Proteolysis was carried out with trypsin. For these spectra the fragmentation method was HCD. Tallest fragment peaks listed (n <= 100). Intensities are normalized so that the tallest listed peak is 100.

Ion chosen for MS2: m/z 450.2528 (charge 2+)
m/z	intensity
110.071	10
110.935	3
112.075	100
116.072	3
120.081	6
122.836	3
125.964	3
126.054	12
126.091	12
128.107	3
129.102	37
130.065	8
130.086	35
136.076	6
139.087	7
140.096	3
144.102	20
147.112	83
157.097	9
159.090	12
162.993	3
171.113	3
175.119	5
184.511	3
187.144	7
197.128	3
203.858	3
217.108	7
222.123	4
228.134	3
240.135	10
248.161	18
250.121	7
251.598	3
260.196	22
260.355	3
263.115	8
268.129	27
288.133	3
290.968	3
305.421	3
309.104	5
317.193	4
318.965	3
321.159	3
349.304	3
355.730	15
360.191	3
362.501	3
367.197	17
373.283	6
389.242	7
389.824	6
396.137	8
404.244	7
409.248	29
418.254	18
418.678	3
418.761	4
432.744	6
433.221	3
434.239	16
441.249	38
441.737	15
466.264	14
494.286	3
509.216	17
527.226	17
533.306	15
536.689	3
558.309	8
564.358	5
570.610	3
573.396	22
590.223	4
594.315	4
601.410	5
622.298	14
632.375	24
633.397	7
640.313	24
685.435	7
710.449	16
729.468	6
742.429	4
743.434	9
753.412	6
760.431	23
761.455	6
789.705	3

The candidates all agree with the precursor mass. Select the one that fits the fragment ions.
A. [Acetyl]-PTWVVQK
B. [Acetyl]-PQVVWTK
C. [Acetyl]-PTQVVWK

Candidate B.

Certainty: very high, 99%
Peak assignments: {"a(1)": 112.075, "y(1)": 147.112, "prec-H2O++": 441.249, "y(1)-H2O": 129.102, "y(1)-NH3": 130.086, "b(2)": 268.129, "y(5)": 632.375, "y(6)": 760.431, "y(2)": 248.161, "b(3)": 367.197, "y(3)": 434.239, "prec-NH3++": 441.737, "y(4)": 533.306, "b(4)": 466.264, "imm W": 159.090, "a(2)": 240.135, "b(2)-H2O": 250.121, "y(6)-H2O": 742.429, "internal WT": 288.133, "internal QV": 228.134}